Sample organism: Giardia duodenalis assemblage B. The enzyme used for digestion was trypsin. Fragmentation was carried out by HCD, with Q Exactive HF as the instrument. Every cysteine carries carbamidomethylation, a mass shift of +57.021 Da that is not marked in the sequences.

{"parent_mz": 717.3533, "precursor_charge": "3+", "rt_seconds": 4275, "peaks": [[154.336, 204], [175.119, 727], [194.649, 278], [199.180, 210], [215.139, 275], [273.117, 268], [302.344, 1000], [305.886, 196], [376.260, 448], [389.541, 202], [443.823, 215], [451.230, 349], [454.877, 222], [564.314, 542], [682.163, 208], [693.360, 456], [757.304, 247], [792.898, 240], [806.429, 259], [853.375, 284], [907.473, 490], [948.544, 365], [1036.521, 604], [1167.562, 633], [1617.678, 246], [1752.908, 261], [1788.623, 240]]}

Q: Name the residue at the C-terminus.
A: It is arginine (R).

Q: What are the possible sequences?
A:
  ENNNIGDLIMETLELFER	99%

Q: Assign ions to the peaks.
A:
175.119  y1
451.230  y3
564.314  y4
693.360  y5
806.429  y6
907.473  y7
1036.521  y8
1167.562  y9
757.304  b7
853.375  b8-NH3
215.139  internal TL